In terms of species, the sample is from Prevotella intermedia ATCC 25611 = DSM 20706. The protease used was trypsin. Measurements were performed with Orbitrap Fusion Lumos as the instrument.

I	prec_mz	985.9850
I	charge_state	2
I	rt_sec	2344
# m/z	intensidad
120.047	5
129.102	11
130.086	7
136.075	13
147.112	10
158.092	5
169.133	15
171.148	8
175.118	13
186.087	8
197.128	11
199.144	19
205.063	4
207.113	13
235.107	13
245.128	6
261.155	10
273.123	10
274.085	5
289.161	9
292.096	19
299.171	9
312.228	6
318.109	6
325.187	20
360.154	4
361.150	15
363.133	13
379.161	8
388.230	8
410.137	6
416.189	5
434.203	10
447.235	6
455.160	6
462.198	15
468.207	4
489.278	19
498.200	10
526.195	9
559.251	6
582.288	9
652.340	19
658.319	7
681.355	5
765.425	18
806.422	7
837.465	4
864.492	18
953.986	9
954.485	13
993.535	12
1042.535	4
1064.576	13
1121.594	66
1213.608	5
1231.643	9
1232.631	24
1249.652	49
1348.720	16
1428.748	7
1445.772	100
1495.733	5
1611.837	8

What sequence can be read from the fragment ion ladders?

The neutral mass of the precursor (m/z 985.9850, 2+) is 1969.955 Da.

y ladder, read from the C-terminal end, beginning with water plus a proton (19.018):
y1 175.118: +156.100 = R
y2 289.161: +114.043 = N
y3 388.230: +99.069 = V
y4 489.278: +101.048 = T
y5 652.340: +163.062 = Y
y6 765.425: +113.085 = L/I
y7 864.492: +99.067 = V
y8 993.535: +129.043 = E
y9 1064.576: +71.041 = A
y10 1121.594: +57.018 = G
y11 1249.652: +128.058 = Q
y12 1348.720: +99.068 = V
y13 1445.772: +97.052 = P
Whole peptide (MH+) minus the last y ion: 525.19 = an open gap

b series | from N-terminus | start H+ (1.007):
b2 235.107: +234.100 = maybe A + Y, or F + S, or H + P; order not shown
b4 379.161: +144.054 = maybe G + S; order not shown
b5 526.195: +147.034 = M(+15.99)

That gives [gap 234.100][gap 144.054]M(ox)PVQGAEVLYTVNR; these steps do not settle the rest. Mass does not tell L from I, so L stands for either.

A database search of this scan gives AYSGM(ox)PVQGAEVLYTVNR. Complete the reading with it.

Gap 234.100 -> AY (234.100)
Gap 144.054 -> SG (144.053)
The peptide's calculated mass is 1969.957 Da.

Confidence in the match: 0.99
Peaks accounted for:
136.075	imm Y
158.092	y1-NH3
169.133	internal-PV-CO
175.118	y1
186.087	internal-QG
197.128	internal-PV
205.063	internal-GM(ox)
207.113	a2
235.107	b2
274.085	internal-SGM(ox)-H2O
289.161	y2
292.096	internal-SGM(ox)
325.187	internal-PVQ
361.150	b4-H2O
379.161	b4
388.230	y3
455.160	internal-YSGM(ox)
462.198	b5-CH4SO
489.278	y4
498.200	a5
526.195	b5
559.251	b6-CH4SO
582.288	internal-PVQGAE
652.340	y5
658.319	b7-CH4SO
765.425	y6
864.492	y7
953.986	prec-CH4SO²⁺
954.485	prec-CH4SO²⁺ iso1
993.535	y8
1064.576	y9
1121.594	y10
1231.643	y11-H2O
1232.631	y11-NH3
1249.652	y11
1348.720	y12
1428.748	y13-NH3
1445.772	y13